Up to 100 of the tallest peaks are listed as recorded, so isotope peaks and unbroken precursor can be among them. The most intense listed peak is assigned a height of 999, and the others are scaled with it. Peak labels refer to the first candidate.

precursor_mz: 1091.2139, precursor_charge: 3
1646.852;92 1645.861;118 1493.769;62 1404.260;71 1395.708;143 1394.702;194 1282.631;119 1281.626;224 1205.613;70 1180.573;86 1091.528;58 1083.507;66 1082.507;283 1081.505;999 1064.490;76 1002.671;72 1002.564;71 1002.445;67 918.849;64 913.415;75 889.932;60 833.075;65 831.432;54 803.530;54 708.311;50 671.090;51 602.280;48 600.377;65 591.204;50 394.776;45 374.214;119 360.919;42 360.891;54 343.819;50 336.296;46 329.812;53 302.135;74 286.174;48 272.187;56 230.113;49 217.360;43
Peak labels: 230.113 (int(QT)); 302.135 (int(TAE)); 374.214 (y3); 889.932 (b16^2+); 913.415 (y7); 1081.505 (y9); 1082.507 (y9 iso1); 1083.507 (y9 iso2); 1180.573 (y10); 1281.626 (y11); 1282.631 (y11 iso1); 1394.702 (y12); 1395.708 (y12 iso1); 1493.769 (y13)
Suggested sequence: MKQTAEDFLGEKVTEAVITVPAYFNDAQR (good)
Modified residues: none | Chemical formula: C145H227N37O47S | Theoretical neutral mass: 3270.6231 Da | Bond coverage: 7 of 28 | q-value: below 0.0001 | Organism: Chlorobaculum tepidum | Neutral mass: 3270.620 Da | Stretches of unproven order: M1-A16, P21-A22, Y23-D26, A27-R29

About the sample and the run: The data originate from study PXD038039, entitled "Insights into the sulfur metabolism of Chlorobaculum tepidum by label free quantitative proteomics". The sample derives from Chlorobaculum tepidum TLS. Experimental condition: material: whole cell lysate; time: 40 hours post incubation. The protein sample was treated with trypsin for digestion. Fragmentation: HCD.